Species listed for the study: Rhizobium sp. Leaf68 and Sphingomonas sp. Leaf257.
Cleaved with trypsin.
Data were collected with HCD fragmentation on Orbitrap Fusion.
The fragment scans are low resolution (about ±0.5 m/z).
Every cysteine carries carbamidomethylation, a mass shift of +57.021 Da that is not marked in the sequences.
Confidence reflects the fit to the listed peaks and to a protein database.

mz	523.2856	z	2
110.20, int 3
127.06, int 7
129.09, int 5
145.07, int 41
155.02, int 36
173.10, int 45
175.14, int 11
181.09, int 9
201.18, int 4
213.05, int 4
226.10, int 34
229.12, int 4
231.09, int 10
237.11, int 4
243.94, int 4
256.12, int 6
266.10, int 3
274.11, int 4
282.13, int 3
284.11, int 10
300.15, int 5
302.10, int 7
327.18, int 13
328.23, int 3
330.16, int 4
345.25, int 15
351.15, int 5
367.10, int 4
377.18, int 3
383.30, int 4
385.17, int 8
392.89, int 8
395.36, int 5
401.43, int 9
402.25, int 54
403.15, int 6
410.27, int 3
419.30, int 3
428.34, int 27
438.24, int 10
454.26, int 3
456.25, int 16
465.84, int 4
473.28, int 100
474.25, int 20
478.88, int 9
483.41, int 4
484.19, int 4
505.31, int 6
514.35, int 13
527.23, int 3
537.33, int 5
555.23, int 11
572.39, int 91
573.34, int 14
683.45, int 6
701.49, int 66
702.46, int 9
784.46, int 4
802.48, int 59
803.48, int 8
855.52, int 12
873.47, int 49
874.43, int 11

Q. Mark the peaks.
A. 175.14 y1 +R, 402.25 y4 +GGL, 473.28 y5 +A, 572.39 y6 +V, 701.49 y7 +E, 802.48 y8 +T, 873.47 y9 +A, 173.10 b2 +AT, 474.25 b5 +ATE, 573.34 b6 +V, 385.17 y4-NH3, 784.46 y8-H2O, 855.52 y9-H2O, 428.34 y9-H2O²⁺, 478.88 y10-H2O²⁺, 155.02 b2-H2O, 226.10 b3-H2O, 327.18 b4-H2O, 555.23 b6-H2O, 145.07 a2, 345.25 y3 or b4, 456.25 b5-H2O or y5-NH3, 514.35 precursor-H2O²⁺, 403.15 y4 iso1, 702.46 y7 iso1, 803.48 y8 iso1, 874.43 y9 iso1

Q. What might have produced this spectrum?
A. {"ATATEVAGGLR": 0.99}

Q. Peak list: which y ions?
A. y1, y4, y5, y6, y7, y8 and y9.

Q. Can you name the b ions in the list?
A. b2, b5 and b6.

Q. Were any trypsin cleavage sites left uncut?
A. No, none.